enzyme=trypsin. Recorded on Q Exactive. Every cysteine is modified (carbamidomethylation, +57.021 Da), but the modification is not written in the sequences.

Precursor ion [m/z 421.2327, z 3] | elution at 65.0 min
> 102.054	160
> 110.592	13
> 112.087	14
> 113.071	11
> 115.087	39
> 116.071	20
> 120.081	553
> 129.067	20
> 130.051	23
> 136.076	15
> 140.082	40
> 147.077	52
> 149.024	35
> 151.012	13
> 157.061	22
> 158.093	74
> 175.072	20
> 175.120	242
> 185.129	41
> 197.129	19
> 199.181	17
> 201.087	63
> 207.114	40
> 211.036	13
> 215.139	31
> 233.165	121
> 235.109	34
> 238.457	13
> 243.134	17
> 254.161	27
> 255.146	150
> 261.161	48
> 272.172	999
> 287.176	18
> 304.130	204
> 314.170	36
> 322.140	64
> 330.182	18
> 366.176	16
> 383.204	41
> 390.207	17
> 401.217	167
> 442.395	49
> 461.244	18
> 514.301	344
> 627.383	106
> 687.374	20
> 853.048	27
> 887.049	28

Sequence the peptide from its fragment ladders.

Charge 3+ and m/z 421.2327 put the neutral mass of the precursor at 1260.676 Da.

The y series is read from the C-terminus and starts from water plus a proton (19.018):
y1 175.120: +156.102 = R
y2 272.172: +97.052 = P
y3 401.217: +129.045 = E
y4 514.301: +113.084 = L/I
y5 627.383: +113.082 = L/I
Beyond the last y ion, up to the whole peptide (MH+): 634.30 = a gap of unknown composition

Stepping through the b ions from the N-terminus, beginning from a proton (1.007):
b2 175.072: +174.065 = perhaps S + S
b3 322.140: +147.068 = F

Joining the ladders at b 322.140 and y 627.383: 313.17 = a gap of unknown composition

Sequence with mass gaps: [174.065]F[313.17]LLEPR. Leu and Ile weigh the same, so both are written L.

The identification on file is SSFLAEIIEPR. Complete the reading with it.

174.065 Da is SS, whose residues add up to 174.064.
313.17 Da is LAE, whose residues add up to 313.164.
Peptide mass: 1260.671 Da (calculated).

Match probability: 0.99
Fragment assignments: 272.172 is y2, 120.081 is imm(F), 514.301 is y4, 175.120 is y1, 304.130 is b3-18, 401.217 is y3, 102.054 is imm(E), 255.146 is y2-17, 233.165 is internal FL-28, 627.383 is y5, 158.093 is y1-17, 322.140 is b3, 201.087 is internal AE, 147.077 is a2, 261.161 is internal FL, 383.204 is y3-18, 185.129 is internal LA, 207.114 is internal SF-28, 314.170 is internal LAE, 235.109 is internal SF, 215.139 is internal EI-28, 254.161 is y2-18, 157.061 is b2-18, 175.072 is b2, 461.244 is internal FLAE, 243.134 is internal EI, 112.087 is imm(R-17)